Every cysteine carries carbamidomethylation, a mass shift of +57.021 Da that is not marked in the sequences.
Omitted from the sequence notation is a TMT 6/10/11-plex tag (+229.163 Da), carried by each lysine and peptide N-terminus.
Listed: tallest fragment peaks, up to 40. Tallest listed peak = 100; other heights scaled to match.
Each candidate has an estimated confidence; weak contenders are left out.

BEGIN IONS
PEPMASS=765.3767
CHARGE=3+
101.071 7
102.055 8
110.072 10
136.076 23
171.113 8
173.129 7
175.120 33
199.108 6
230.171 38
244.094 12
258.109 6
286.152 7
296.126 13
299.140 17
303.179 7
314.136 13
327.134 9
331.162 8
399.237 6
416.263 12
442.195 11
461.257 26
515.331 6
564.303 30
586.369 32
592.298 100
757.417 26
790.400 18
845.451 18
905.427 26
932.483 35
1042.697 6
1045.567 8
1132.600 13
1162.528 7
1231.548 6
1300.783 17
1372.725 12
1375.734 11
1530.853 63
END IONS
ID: SSGMPTDQESLSSGDAVLQR 0.99
PTMs: only the fixed ones
Chemical formula: C90[13C]4H157N26[15N]O37S
Matched intensity: 71%
Cleavages seen: 13 of 19
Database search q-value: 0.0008
Order not fixed by the main ion series: S1-G3, P5-T6, Q8-E9, S13-D15
Peak assignments:
immonium Q: 101.071
immonium E: 102.055
internal AV: 171.113
y1: 175.120
internal PT: 199.108
tag ion: 230.171
internal DQ: 244.094
internal QE: 258.109
y2-NH3: 286.152
internal PTD-H2O: 296.126
y2: 303.179
internal PTD: 314.136
y3-NH3: 399.237
y3: 416.263
internal PTDQ: 442.195
b3: 461.257
y4: 515.331
a4: 564.303
y5: 586.369
b4: 592.298
b6: 790.400
y8: 845.451
b7: 905.427
y9: 932.483
y10: 1045.567
y11: 1132.600
b9: 1162.528
b10-H2O: 1231.548

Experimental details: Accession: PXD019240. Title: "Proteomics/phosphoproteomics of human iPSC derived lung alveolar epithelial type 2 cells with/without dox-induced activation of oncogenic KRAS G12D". Organism(s): Homo sapiens. Experimental condition: strain: iPSC line with NKX2-1 GFP and SFTPC tdTomato reporters; material: iPSC-derived alveolar epithelial type 2 cells; genotype: doxycycline-inducible KRAS G12D in AAVS1; extract: whole proteome; tmt mix: doxycycline vs vehicle. Proteins were proteolysed with trypsin. The instrument was Q Exactive HF-X. Peaks come from MaxQuant's processed lists, in which most multiply charged fragments are given as 1+.